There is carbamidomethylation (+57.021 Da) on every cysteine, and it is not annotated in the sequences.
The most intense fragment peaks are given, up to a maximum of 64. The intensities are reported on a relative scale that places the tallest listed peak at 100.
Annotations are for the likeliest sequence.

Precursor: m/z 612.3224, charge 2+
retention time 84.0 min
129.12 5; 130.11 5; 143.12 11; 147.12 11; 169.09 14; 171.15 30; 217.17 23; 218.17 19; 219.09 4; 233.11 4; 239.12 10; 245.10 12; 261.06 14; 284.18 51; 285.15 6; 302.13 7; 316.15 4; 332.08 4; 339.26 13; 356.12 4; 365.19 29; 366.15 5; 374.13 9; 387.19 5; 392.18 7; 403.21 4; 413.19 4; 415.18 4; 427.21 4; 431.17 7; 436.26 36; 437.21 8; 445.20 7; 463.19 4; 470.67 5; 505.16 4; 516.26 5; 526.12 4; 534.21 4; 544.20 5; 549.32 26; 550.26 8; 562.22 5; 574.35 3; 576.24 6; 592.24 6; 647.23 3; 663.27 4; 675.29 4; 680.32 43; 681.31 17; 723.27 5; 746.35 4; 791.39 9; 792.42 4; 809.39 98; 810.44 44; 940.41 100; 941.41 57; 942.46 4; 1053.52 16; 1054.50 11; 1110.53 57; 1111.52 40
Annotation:
m/z 129.12: y1-H2O
m/z 147.12: y1
m/z 284.18: y2
m/z 374.13: y6++
m/z 415.18: y3
m/z 544.20: y4-H2O
m/z 549.32: b5
m/z 550.26: b5 M+1
m/z 562.22: y4
m/z 675.29: y5
m/z 746.35: y6
m/z 791.39: b7-H2O
m/z 809.39: b7
m/z 810.44: b7 M+1
m/z 940.41: b8
m/z 941.41: b8 M+1
Putative IDs: {"MKAFALFMHK": "medium"}
Neutral mass: 1222.630 Da

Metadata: Derived from Homo sapiens. Recorded for this sample: material: skeletal muscle biopsy; clinical group: healthy (no neuromuscular disorder); extract: whole tissue protein lysate, tryptic digest. Proteins were cut into peptides with trypsin. Instrument: Orbitrap Fusion Lumos; fragmentation: HCD. Fragment tolerance: 0.5 m/z.